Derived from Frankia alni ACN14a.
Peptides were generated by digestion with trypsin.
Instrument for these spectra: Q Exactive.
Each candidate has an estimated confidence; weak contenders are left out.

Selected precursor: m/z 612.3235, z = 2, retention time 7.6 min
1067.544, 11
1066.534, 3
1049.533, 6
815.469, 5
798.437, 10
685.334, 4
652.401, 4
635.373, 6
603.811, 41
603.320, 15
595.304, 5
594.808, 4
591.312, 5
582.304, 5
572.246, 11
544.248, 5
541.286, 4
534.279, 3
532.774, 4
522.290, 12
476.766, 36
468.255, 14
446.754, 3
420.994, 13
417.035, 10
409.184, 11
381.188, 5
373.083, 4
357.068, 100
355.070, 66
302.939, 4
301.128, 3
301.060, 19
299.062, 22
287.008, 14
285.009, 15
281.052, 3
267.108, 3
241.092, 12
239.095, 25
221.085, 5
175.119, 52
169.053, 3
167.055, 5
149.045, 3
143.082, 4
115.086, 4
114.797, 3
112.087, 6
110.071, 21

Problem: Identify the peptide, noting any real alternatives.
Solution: AAEHYLAHRR (very strong)

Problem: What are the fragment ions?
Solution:
- 175.119: y1
- 652.401: y5
- 815.469: y6
- 476.766: y7^2
- 541.286: y8^2
- 143.082: b2
- 409.184: b4
- 572.246: b5
- 685.334: b6
- 1049.533: b9
- 522.290: y4-NH3
- 635.373: y5-NH3
- 798.437: y6-NH3
- 468.255: y7-NH3^2
- 532.774: y8-NH3^2
- 115.086: a2
- 381.188: a4
- 544.248: a5
- 603.320: parent-H2O^2
- 603.811: parent-NH3^2
- 267.108: int. EH
- 301.128: int. HY
- 110.071: immonium H
- 112.087: immonium R-NH3

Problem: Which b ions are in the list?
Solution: b2, b4, b5, b6 and b9.

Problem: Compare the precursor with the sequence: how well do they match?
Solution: A theoretical m/z of 612.3232 puts the error at +0.4 ppm.

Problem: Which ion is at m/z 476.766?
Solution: That's y7^2 at m/z 476.766, in other words the last 7 residues (HYLAHRR), charge 2+.

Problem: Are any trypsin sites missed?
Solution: 1, after R9.